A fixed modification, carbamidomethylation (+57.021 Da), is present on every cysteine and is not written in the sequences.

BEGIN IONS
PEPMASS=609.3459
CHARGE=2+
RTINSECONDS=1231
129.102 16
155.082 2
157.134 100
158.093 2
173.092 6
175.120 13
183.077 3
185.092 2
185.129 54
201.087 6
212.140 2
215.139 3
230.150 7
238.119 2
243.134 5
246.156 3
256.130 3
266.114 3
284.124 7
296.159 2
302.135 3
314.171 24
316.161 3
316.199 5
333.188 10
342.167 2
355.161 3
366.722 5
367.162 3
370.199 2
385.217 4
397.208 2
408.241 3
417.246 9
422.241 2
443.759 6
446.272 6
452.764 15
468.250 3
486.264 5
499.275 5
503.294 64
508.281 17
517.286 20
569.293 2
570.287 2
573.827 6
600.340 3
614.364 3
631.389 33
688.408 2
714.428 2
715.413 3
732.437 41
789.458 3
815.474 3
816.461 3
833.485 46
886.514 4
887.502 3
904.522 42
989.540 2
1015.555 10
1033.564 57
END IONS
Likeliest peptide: AIEATTKGISAR, secure
Chemical formula: C51H92N16O18; Precursor error: -0.2 ppm; Order not fixed by the main ion series: none
Annotated peaks: y1 (175.120) | y2 (246.156) | y3 (333.188) | y4 (446.272) | y5 (503.294) | y6 (631.389) | y6++ (316.199) | y7 (732.437) | y7++ (366.722) | y8 (833.485) | y8++ (417.246) | y9 (904.522) | y9++ (452.764) | y10 (1033.564) | y10++ (517.286) | y11++ (573.827) | b2 (185.129) | b3 (314.171) | y1-NH3 (158.093) | y3-NH3 (316.161) | y6-NH3 (614.364) | y7-H2O (714.428) | y8-H2O (815.474) | y8-NH3 (816.461) | y8-H2O++ (408.241) | y9-H2O (886.514) | y9-NH3 (887.502) | y9-H2O++ (443.759) | y10-H2O (1015.555) | y10-H2O++ (508.281) | b3-H2O (296.159) | b5-H2O (468.250) | b6-H2O (569.293) | a2 (157.134) | prec-H2O++ (600.340) | int AT-H2O (155.082) | int AT (173.092) | int EA-H2O (183.077) | int EA (201.087) | int TK-H2O (212.140) | int IE-CO (215.139) | int TK (230.150) | int IE (243.134) | int EAT-H2O (284.124) | int EAT (302.135)

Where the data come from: Fragment ions were generated by HCD. The peptides are synthetic standards.